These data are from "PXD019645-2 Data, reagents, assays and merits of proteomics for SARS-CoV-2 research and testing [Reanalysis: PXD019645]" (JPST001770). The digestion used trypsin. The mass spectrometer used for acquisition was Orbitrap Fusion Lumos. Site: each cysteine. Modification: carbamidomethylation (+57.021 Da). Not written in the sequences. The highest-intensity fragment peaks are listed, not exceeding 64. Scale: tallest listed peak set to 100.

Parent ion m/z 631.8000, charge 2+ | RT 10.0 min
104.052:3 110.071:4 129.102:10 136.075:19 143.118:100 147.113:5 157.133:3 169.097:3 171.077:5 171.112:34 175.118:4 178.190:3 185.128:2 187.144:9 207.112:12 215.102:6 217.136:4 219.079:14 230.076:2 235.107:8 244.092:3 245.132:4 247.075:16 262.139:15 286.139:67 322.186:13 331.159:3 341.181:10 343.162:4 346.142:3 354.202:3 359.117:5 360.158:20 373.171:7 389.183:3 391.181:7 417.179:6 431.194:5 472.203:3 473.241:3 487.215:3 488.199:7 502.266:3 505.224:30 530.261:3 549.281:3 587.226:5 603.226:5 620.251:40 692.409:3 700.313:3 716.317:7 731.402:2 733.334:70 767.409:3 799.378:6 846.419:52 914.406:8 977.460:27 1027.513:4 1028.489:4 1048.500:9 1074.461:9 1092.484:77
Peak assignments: y1 at 147.11; y2 at 262.14; y3 at 391.18; y4 at 505.22; y5 at 620.25; y6 at 733.33; y7 at 846.42; y8 at 977.46; y9 at 1092.48; b2 at 171.11; b3 at 286.14; b4 at 417.18; b5 at 530.26; y1-H2O at 129.10; y3-H2O at 373.17; y4-H2O at 487.22; y4-NH3 at 488.20; y5-NH3 at 603.23; a2 at 143.12; a4 at 389.18; a5 at 502.27; int VD at 215.10; int ML-CO at 217.14; int DM-CO at 219.08; int DN at 230.08; int NE at 244.09; int ML at 245.13; int DM at 247.08; int LDN at 343.16; int VDM at 346.14; int DNE at 359.12; int DML at 360.16; int LDNE at 472.20; int DMLL at 473.24; imm(M) at 104.05
Best candidate: AVDMLLDNEDK
Certainty: almost certain, 99%
Formula: C52H87N13O21S; Precursor mass error: -0.5 ppm; Explained intensity: 80%; Bonds covered: 9 of 10; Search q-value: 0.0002; Observed mass: 1261.585 Da